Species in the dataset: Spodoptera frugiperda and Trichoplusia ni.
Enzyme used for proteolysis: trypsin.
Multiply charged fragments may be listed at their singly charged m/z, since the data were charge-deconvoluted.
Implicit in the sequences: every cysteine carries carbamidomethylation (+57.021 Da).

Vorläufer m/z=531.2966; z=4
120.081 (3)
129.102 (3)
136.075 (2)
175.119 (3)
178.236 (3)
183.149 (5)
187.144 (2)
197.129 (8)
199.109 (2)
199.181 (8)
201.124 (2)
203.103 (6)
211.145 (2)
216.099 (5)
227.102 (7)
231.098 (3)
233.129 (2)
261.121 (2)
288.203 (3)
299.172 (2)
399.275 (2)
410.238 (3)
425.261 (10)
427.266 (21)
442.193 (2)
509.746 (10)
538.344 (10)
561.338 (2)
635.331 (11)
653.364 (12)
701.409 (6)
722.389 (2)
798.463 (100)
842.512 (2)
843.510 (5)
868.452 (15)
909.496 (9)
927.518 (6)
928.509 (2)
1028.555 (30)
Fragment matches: 798.463 [y6]; 1028.555 [y8]; 427.266 [b4]; 868.452 [b8]; 653.364 [b6]; 425.261 [y3]; 538.344 [y4]; 909.496 [y7-H2O]; 227.102 [internal-PE]; 203.103 [internal-TE-CO]; 701.409 [y5]; 183.149 [internal-IP-CO]; 216.099 [internal-SQ]; 120.081 [b2-H2O^2]; 175.119 [y1]; 410.238 [b4-NH3]; 231.098 [internal-TE]; 288.203 [y2]; 233.129 [internal-PY-CO]; 299.172 [internal-QGI]; 442.193 [internal-PESQ]; 199.109 [internal-PE-CO]; 261.121 [internal-PY]; 136.075 [Imm-Y]; 722.389 [b7-H2O]; 399.275 [a4]; 211.145 [internal-IP]
Best match: KQGIPESQIITEPYLHLR
How sure: very high, 99%
Mods: none
Formula: C96H156N26O28
Monoisotopic mass: 2121.1582 Da
Mass error: -0.4 ppm
Bonds covered: 10 of 17
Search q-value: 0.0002
Protein: 5-oxoprolinase (LOC113494140, A0A7E5VIG4)
Location: 568-585
Organism: Trichoplusia ni
Order not shown by the fragments: K1-I4, P5-E6, S7-Q8, T11-E12